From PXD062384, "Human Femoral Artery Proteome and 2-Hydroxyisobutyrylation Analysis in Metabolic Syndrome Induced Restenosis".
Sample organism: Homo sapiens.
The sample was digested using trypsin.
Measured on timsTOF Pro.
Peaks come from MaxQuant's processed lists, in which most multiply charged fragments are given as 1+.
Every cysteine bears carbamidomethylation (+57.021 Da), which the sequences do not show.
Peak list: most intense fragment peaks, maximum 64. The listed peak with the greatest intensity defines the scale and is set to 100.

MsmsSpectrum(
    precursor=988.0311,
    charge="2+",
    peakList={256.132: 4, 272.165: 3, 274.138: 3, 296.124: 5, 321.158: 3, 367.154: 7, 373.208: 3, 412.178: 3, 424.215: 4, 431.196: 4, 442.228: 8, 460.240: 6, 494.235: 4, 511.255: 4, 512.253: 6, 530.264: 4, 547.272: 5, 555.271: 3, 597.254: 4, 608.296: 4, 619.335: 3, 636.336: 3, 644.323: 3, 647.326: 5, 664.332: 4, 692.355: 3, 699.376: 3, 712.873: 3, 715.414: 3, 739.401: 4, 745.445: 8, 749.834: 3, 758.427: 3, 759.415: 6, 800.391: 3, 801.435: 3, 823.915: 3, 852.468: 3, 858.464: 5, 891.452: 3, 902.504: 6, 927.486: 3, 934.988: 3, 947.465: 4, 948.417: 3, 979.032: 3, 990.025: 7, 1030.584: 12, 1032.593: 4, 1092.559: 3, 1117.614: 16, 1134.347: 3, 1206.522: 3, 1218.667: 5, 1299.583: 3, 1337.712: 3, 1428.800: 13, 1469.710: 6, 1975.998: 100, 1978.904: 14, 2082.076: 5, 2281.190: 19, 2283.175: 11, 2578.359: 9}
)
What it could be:
  TATVSSPLTSPTSPSTLSLK (confidence 0.90)
PTMs: none | Calculated mass: 1974.0521 Da | Error: -2.3 ppm | Intensity explained: 25% | Bonds covered: 9 of 19 | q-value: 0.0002 | Protein match: Bridging integrator 2 (BIN2, Q9UBW5) | Position in protein: 268-287 | Organism: Homo sapiens | Order taken from the database: T1-T3, P11-S13, P14-K20
Peak labels:
745.445,y7
1030.584,y10
1117.614,y11
1218.667,y12
1428.800,y14
758.427,y15(2+)
274.138,b3
373.208,b4
460.240,b5
547.272,b6
644.323,b7
858.464,b9
256.132,b3-H2O
442.228,b5-H2O
739.401,b8-H2O
927.486,b10-H2O
979.032,precursor-H2O(2+)